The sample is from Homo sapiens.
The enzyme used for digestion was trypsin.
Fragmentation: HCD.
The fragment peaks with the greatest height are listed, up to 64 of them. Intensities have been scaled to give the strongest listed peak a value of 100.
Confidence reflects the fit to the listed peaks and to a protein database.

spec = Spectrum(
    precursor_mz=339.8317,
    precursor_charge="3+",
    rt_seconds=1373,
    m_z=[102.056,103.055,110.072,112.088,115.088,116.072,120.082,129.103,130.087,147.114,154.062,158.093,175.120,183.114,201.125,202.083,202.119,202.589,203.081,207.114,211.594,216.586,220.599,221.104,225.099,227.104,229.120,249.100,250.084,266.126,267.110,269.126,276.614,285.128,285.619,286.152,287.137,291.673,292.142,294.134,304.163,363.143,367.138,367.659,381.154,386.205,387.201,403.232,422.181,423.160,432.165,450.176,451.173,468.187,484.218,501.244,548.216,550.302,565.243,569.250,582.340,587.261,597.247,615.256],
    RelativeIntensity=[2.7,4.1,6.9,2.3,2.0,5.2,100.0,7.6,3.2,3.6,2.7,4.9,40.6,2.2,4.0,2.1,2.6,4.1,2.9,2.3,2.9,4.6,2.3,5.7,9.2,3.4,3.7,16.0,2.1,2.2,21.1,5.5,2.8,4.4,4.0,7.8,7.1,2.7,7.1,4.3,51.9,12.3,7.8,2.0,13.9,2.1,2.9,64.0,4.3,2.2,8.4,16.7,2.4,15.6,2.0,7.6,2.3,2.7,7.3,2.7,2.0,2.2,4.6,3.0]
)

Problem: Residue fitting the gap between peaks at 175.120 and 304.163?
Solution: gap=129.043; residue=glutamate (E); residue mass=129.043

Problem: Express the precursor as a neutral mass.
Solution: 1016.473 Da, which is the difference m/z − 1.00728 multiplied by 3.

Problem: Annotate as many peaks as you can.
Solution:
* 175.120 = y1
* 304.163 = y2
* 403.232 = y3
* 202.119 = y3^2
* 550.302 = y4
* 267.110 = b2
* 381.154 = b3
* 468.187 = b4
* 615.256 = b5
* 158.093 = y1-17
* 286.152 = y2-18
* 287.137 = y2-17
* 386.205 = y3-17
* 249.100 = b2-18
* 363.143 = b3-18
* 450.176 = b4-18
* 597.247 = b5-18
* 102.056 = a1
* 587.261 = a5
* 201.125 = internal-VE-28
* 202.083 = internal-NS
* 229.120 = internal-VE
* 110.072 = H immonium
* 112.088 = R-17 immonium
* 120.082 = F immonium

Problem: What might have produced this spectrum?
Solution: EHNSFVER (99%)

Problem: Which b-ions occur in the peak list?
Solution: b2, b3, b4 and b5.

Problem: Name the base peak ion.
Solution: The peak at m/z 120.082 is the ion F immonium, which here means the immonium ion of phenylalanine.

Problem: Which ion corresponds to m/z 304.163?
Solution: At m/z 304.163 the ion is y2, which denotes the last 2 residues (ER), charge 1+.